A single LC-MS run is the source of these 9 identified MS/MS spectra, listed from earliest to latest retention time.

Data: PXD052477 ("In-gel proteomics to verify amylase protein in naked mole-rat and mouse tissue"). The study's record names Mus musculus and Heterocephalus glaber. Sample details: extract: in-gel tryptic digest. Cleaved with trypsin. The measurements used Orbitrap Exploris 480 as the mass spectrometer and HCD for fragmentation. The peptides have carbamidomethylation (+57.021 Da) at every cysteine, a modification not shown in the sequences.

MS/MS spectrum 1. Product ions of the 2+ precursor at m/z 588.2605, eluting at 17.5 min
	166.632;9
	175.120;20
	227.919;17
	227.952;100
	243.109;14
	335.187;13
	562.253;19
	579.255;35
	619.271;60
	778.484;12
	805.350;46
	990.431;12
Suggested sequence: QGGQWGEEER, almost certain
Modifications: none; Formula: C48H70N16O19; Calculated mass: 1174.5003 Da; Taxon: Heterocephalus glaber
Peaks accounted for: y1 (175.120), b3 (243.109), y4 (562.253), parent-H2O^2 (579.255), y5 (619.271), y6 (805.350), y8 (990.431)

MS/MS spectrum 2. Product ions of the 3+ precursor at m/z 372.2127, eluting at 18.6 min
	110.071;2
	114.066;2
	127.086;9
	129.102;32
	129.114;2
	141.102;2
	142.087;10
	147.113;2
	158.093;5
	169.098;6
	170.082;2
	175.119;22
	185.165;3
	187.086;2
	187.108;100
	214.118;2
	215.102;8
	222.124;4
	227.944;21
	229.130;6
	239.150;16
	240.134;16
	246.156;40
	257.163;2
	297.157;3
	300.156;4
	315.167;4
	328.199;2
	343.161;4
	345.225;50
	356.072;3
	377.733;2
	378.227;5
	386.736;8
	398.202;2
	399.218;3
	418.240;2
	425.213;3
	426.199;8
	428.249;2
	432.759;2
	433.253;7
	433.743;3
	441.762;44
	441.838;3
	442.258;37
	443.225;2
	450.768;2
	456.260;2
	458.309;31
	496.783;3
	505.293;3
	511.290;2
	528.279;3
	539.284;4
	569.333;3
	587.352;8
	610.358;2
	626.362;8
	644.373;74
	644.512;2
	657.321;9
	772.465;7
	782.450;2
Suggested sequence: DVQKGELVAR, almost certain
Modifications: none; Formula: C47H83N15O16; Calculated mass: 1113.6142 Da
Peaks accounted for: imm(R) (129.114), y1-NH3 (158.093), y1 (175.119), a2 (187.108), b2 (215.102), y2-NH3 (229.130), y2 (246.156), internal QK (257.163), internal GEL (300.156), a3 (315.167), y3-NH3 (328.199), b3 (343.161), y3 (345.225), y7-H2O^2 (377.733), y7-NH3^2 (378.227), y7^2 (386.736), internal KGEL (428.249), y8-H2O^2 (441.762), y8-NH3^2 (442.258), internal QKGE (443.225), y8^2 (450.768), y4 (458.309), b5 (528.279), y5 (587.352), y6-H2O (626.362), y6 (644.373), b6 (657.321), y7 (772.465)

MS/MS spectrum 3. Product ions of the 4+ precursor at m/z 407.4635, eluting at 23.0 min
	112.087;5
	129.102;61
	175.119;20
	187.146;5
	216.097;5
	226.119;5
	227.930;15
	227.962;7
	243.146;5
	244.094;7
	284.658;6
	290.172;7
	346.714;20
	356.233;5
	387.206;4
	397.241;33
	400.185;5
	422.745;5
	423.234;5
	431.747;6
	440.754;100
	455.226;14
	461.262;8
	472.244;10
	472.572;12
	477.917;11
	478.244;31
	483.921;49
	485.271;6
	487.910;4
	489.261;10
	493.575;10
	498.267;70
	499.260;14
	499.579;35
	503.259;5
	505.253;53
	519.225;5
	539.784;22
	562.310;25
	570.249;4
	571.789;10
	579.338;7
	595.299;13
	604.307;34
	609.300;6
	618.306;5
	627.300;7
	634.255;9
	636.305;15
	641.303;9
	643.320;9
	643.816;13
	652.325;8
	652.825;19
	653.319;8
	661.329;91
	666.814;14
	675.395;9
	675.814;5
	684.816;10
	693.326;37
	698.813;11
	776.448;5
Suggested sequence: IKNEM(ox)DSTLTFRR, almost certain
Modifications: oxidation on M5; Formula: C68H115N21O23S; Calculated mass: 1625.8195 Da; Taxon: Heterocephalus glaber
Peaks accounted for: imm(R-NH3) (112.087), y1 (175.119), internal NE-CO (216.097), internal KN (243.146), internal NE (244.094), y4^2 (290.172), y5^2 (346.714), b3 (356.233), y6^2 (397.241), y7-H2O^2 (431.747), y7^2 (440.754), y3-NH3 (461.262), b4 (485.271), y8-H2O^2 (489.261), y8^2 (498.267), y12^3 (505.253), internal KNEM(ox) (519.225), y9-CH4SO^2 (539.784), y4-NH3 (562.310), y9^2 (571.789), y4 (579.338), y10-CH4SO^2 (604.307), y10-H2O^2 (627.300), y10^2 (636.305), y11-CH4SO^2 (661.329), y5-NH3 (675.395), y11-NH3^2 (684.816), y11^2 (693.326), y6-NH3 (776.448)

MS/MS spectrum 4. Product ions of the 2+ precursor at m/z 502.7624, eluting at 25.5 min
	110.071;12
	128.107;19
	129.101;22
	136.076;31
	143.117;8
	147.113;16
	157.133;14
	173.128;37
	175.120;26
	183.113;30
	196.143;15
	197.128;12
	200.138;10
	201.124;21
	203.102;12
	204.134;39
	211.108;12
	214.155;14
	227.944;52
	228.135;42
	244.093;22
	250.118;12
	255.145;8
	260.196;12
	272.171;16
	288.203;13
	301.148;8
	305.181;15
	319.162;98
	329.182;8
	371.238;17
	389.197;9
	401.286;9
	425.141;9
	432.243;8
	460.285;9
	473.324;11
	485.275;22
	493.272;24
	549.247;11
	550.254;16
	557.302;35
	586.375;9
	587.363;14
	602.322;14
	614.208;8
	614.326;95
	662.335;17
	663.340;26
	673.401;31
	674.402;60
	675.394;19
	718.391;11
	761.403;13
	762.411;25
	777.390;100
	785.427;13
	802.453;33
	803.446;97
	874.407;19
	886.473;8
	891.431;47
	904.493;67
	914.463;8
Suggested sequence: INYGGEVPR, almost certain
Modifications: none; Formula: C44H69N13O14; Calculated mass: 1003.5087 Da; Taxon: Heterocephalus glaber
Peaks accounted for: imm(Y) (136.076), y1 (175.120), a2 (200.138), b2-NH3 (211.108), b2 (228.135), internal GGE (244.093), y2-NH3 (255.145), y2 (272.171), y3 (371.238), y7^2 (389.197), y5 (557.302), y6 (614.326), y7 (777.390), y8-NH3 (874.407), y8 (891.431)

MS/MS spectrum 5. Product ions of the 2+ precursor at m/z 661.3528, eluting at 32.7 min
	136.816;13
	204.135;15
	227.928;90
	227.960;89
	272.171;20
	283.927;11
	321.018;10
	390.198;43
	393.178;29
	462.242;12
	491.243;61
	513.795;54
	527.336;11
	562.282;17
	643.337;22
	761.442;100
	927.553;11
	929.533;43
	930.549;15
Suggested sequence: (pyro)-QPSPPAPHAALPR, highly likely
Modifications: cyclisation to pyroglutamate on the N-terminus; Formula: C60H92N18O16; Calculated mass: 1320.6939 Da
Peaks accounted for: y2 (272.171), b4 (393.178), y10^2 (513.795), y5 (527.336), y7 (761.442), y9 (929.533)

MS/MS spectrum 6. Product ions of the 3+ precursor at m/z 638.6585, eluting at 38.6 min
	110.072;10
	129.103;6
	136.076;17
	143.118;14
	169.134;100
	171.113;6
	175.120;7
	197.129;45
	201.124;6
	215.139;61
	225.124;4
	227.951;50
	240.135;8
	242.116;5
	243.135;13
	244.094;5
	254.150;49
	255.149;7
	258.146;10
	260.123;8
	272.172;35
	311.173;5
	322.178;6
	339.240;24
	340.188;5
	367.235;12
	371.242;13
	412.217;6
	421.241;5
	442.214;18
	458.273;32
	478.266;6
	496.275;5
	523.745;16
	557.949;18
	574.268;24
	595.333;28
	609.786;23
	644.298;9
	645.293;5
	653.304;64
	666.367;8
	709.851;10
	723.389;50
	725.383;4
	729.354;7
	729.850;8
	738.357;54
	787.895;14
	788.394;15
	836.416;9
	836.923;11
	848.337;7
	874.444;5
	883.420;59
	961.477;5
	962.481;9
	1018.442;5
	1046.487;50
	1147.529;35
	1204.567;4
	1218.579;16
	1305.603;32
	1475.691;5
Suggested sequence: ELPVGISATYCGAHSVPR, almost certain
Modifications: only the fixed ones; Formula: C83H132N24O26S; Calculated mass: 1912.9465 Da; Taxon: Heterocephalus glaber
Peaks accounted for: imm(H) (110.072), imm(Y) (136.076), internal GI-CO (143.118), internal PV-CO (169.134), internal GI (171.113), y1 (175.120), internal PV (197.129), internal IS (201.124), a2 (215.139), b2-H2O (225.124), internal GIS-H2O (240.135), b2 (243.135), internal PVG (254.150), y2-NH3 (255.149), internal GIS (258.146), internal SAT (260.123), y2 (272.172), b3-H2O (322.178), b3 (340.188), internal LPVG (367.235), y3 (371.242), b4-H2O (421.241), y8^2 (442.214), y4 (458.273), b5-H2O (478.266), b5 (496.275), y9^2 (523.745), y16^3 (557.949), y10^2 (574.268), y5 (595.333), y11^2 (609.786), y12-H2O^2 (644.298), y12^2 (653.304), y6 (666.367), y13^2 (709.851), y7 (723.389), y14-H2O^2 (729.354), y14-NH3^2 (729.850), y14^2 (738.357), y15^2 (787.895), y15^2 M+1 (788.394), y16^2 (836.416), y16^2 M+1 (836.923), y8 (883.420), y9 (1046.487), y10 (1147.529), y11 (1218.579), y12 (1305.603), y14 (1475.691)

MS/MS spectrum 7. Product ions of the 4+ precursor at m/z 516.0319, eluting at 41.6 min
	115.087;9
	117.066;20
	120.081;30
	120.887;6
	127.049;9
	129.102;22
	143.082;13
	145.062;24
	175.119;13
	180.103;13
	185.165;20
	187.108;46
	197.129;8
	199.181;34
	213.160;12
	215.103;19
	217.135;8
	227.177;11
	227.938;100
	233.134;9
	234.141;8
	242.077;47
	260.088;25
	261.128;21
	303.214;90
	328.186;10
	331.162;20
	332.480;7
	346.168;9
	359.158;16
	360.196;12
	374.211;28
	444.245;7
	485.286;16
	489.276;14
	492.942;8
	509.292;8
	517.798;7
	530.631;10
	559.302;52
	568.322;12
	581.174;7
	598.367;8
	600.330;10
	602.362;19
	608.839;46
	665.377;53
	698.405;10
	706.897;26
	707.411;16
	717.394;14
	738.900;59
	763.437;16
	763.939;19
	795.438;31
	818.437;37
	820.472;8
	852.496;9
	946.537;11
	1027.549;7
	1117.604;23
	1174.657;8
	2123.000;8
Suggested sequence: GSDVIIM(ox)LVGNKTDLADKR, almost certain
Modifications: oxidation on M7; Formula: C87H153N25O30S; Calculated mass: 2060.0936 Da
Peaks accounted for: a2 (117.066), b2-H2O (127.049), b2 (145.062), y1 (175.119), internal VI-CO (185.165), internal DV-CO (187.108), internal II-CO (199.181), internal VI (213.160), internal DV (215.103), internal II (227.177), internal IM(ox)-CO (233.134), b3-H2O (242.077), b3 (260.088), internal IM(ox) (261.128), y2 (303.214), internal DVI (328.186), a4 (331.162), b4 (359.158), internal M(ox)LV (360.196), internal IIM(ox) (374.211), y4 (489.276), y13^3 (492.942), y14^3 (530.631), y10^2 (559.302), y15^3 (568.322), y11-NH3^2 (600.330), y5 (602.362), y11^2 (608.839), y12^2 (665.377), y13-CH4SO^2 (706.897), y6 (717.394), y13^2 (738.900), y14-CH4SO^2 (763.437), y14-CH4SO^2 M+1 (763.939), y14^2 (795.438), y7 (818.437), y8 (946.537), y10 (1117.604)

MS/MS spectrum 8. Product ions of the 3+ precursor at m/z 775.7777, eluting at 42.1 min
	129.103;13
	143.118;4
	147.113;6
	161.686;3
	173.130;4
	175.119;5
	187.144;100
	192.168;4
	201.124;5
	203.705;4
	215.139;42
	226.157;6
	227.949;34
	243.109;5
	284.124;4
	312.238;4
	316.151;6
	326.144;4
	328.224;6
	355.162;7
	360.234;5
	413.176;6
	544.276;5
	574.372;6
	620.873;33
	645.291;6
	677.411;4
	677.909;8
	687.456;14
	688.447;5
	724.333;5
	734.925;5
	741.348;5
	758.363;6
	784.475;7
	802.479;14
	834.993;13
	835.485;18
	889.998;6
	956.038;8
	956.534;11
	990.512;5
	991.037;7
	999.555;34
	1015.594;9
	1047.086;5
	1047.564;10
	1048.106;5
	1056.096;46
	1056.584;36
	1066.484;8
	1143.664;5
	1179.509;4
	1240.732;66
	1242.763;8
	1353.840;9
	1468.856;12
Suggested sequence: TILSNQTVDIPKNVDITLKGR, almost certain
Modifications: none; Formula: C101H177N29O33; Calculated mass: 2324.3064 Da
Peaks accounted for: internal LS-CO (173.130), y1 (175.119), a2 (187.144), internal LS (201.124), b2 (215.139), internal PK (226.157), internal NQ (243.109), internal TVD (316.151), b3 (328.224), y3 (360.234), y5 (574.372), y11^2 (620.873), y12^2 (677.411), y6 (687.456), y13^2 (734.925), y14^2 (784.475), y7 (802.479), y15^2 (834.993), y16-H2O^2 (889.998), y17^2 (956.038), y17^2 M+1 (956.534), y18-NH3^2 (991.037), y18^2 (999.555), y9 (1015.594), y19-H2O^2 (1047.086), y19-NH3^2 (1047.564), y19^2 (1056.096), y10 (1143.664), y11 (1240.732), y12 (1353.840), y13 (1468.856)

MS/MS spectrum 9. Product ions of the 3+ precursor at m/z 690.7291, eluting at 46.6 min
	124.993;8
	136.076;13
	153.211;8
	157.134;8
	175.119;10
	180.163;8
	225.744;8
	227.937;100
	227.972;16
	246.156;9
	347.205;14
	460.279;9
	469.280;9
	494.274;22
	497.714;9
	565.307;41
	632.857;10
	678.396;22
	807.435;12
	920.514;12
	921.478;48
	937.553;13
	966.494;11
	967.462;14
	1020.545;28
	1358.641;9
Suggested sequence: LPKVIGNQSLVNELAFTAR, almost certain
Modifications: none; Formula: C93H156N26O27; Calculated mass: 2069.1633 Da
Peaks accounted for: y1 (175.119), y2 (246.156), y3 (347.205), b9-H2O^2 (460.279), b9^2 (469.280), y4 (494.274), y5 (565.307), y6 (678.396), y7 (807.435), b9-NH3 (920.514), y8 (921.478), b9 (937.553), y9 (1020.545)